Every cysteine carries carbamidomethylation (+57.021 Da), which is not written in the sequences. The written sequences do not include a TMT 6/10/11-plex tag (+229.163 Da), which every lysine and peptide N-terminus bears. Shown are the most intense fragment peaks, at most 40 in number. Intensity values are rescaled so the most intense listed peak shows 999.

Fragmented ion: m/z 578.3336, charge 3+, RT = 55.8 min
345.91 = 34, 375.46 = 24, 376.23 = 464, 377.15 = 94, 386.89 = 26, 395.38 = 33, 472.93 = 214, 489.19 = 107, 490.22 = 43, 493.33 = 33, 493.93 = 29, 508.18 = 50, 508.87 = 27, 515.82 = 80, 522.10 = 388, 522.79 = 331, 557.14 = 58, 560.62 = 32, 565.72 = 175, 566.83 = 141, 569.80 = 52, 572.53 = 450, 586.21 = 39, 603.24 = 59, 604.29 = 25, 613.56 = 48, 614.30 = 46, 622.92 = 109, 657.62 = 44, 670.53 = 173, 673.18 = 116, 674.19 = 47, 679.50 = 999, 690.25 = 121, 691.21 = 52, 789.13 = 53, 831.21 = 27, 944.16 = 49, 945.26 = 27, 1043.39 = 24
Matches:
* QETDQLVSNLK, confident
Mods: only the fixed ones
Molecular formula: C69[13C]8H131N17[15N]2O25
Calculated mass: 1731.9773 Da
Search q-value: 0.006
Protein match: Unconventional myosin-Va (Myo5a, Q99104)
Protein positions: 1018-1028
Order not fixed by the main ion series: Q1-D4
Interpreted peaks: 376.23: y1, 377.15: y1 isotope, 395.38: y5++, 472.93: b6++, 489.19: y2, 490.22: y2 isotope, 515.82: y7++, 522.10: b7++, 565.72: b8++, 572.53: p-H2O+++, 586.21: y3-NH3, 603.24: y3, 604.29: y3 isotope, 622.92: b9++, 670.53: b10-H2O++, 673.18: y4-NH3, 674.19: y4-NH3 isotope, 679.50: b10++, 690.25: y4, 691.21: y4 isotope, 831.21: b5, 944.16: b6, 945.26: b6 isotope, 1043.39: b7

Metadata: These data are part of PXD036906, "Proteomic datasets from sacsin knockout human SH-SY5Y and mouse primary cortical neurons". The sample was obtained from Mus musculus. The proteins were cleaved with trypsin. Which fragmentation method? CID. Expect fragment mass errors of up to 0.5 m/z.